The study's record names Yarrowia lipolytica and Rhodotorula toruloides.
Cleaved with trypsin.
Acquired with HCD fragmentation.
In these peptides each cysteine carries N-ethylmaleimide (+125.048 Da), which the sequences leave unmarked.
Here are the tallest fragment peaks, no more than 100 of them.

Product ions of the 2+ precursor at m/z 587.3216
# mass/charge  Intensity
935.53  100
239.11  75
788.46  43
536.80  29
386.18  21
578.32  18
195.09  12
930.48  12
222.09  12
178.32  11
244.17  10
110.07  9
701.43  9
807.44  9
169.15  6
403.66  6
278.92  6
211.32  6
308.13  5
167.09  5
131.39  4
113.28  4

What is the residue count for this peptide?
The peptide is 10 residues long.

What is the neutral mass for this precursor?
Taking the proton mass 1.00728 off the m/z and then multiplying by 2 gives 1172.629 Da.

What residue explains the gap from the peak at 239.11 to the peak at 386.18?
The observed gap, 147.07, agrees with the residue mass of phenylalanine (F), 147.07.

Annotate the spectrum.
| m/z | ion |
|---|---|
| 244.17 | y2 +PK |
| 701.43 | y6 |
| 788.46 | y7 +S |
| 935.53 | y8 +F |
| 536.80 | y9(2+) +H |
| 239.11 | b2 +TH |
| 386.18 | b3 +F |
| 930.48 | b8 |
| 578.32 | precursor-H2O(2+) |
| 110.07 | H immonium |

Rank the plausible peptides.
THFSSTLRPK
Confidence: 99%

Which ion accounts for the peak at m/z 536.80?
Ion y9(2+) is the peak at m/z 536.80: the last 9 residues (HFSSTLRPK), charge 2+.